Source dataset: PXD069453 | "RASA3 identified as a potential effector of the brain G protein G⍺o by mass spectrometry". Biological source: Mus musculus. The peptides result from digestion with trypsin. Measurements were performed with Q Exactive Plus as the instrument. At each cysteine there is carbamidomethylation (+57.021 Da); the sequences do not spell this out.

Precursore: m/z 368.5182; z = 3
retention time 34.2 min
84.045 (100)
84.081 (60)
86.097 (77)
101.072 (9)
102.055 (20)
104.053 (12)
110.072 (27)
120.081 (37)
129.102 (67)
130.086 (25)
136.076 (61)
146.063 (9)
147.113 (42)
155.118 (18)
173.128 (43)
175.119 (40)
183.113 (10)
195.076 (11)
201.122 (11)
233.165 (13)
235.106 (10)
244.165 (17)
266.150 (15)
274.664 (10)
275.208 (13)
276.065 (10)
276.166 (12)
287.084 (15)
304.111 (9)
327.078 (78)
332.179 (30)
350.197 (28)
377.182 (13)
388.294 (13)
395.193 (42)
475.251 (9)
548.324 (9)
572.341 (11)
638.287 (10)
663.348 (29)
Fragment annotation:
147.113	y1 +K
275.208	y2 +K
388.294	y3 +L
548.324	y4 +C
274.664	y4^2+
663.348	y5 +D
332.179	y5^2+
129.102	y1-H2O
130.086	y1-NH3
266.150	y4-NH3^2+
84.045	a1
84.081	Imm-K-NH3
86.097	Imm-L/I
101.072	Imm-Q
102.055	Imm-E
Top candidate: (pyro)-QETVDCLKK (near certain)
Modified residues: cyclisation to pyroglutamate on the N-terminus; Calculated mass: 1102.5329 Da; Precursor mass error: -0.1 ppm; Intensity explained: 48%; Bonds covered: 5 of 8; Neutral mass: 1102.533 Da; Order not shown by the fragments: Q1-V4